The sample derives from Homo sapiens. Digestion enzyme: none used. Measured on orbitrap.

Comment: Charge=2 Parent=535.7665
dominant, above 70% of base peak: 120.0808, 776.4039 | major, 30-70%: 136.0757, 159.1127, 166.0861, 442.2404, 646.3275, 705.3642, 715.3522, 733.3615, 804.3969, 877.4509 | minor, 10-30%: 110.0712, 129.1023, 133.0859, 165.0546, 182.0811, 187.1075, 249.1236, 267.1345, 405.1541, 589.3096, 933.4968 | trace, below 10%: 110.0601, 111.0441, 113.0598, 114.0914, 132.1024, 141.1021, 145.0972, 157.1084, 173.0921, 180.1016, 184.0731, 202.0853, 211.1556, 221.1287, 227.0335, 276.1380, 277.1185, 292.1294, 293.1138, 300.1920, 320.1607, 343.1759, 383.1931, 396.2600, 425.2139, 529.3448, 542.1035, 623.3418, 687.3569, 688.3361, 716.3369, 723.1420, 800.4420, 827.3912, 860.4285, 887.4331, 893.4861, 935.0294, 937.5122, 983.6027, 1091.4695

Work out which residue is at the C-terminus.
F, that is, phenylalanine.

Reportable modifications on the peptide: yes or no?
No modification to report.

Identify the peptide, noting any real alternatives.
RVADFGSATF
Est. probability: 0.99

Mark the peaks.
imm F: 120.0808
int. AT-CO: 145.0972
y1: 166.0861
int. AT: 173.0921
y2-H2O: 249.1236
y2: 267.1345
int. FGS: 292.1294
y3-H2O: 320.1607
b4-NH3: 425.2139
b4: 442.2404
b5: 589.3096
b6: 646.3275
a7: 705.3642
b7-H2O: 715.3522
b7-NH3: 716.3369
b7: 733.3615
a8: 776.4039
b8: 804.3969
b9-H2O: 887.4331